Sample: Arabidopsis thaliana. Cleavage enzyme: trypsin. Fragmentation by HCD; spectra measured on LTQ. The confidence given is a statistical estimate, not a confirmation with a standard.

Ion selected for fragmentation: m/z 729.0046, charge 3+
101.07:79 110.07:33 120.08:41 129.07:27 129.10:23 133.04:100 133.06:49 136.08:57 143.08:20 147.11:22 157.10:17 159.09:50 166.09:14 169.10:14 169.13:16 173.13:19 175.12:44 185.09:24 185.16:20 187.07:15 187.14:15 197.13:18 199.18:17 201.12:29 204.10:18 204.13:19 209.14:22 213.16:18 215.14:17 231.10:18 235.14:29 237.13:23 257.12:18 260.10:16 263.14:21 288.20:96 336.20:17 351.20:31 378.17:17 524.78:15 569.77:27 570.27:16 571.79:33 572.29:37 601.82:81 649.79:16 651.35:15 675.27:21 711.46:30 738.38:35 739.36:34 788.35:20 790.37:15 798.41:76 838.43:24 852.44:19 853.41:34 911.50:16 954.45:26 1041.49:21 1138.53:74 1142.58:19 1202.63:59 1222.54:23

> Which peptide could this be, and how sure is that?
LTQDGC[Carbamidomethyl]IVC[Carbamidomethyl]PSTDSTFDLR - 0.99

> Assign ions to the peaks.
Q immonium 101.07
F immonium 120.08
C(cam) immonium 133.04
y1+ 175.12
a2+ 187.14
b2-H2O+ 197.13
b2+ 215.14
y2+ 288.20
y10++ 569.77
y11++ 649.79
y5+ 651.35
b6+ 675.27
y6+ 738.38
b7+ 788.35
y7+ 853.41
y8+ 954.45
y9+ 1041.49
y10+ 1138.53

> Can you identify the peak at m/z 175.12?
mz=175.12; ion=y1+; description=the last residue (R), charge 1+

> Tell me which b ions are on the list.
b2, b6 and b7.

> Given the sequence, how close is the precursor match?
Against the calculated m/z of 729.0015, the error is +4.2 ppm.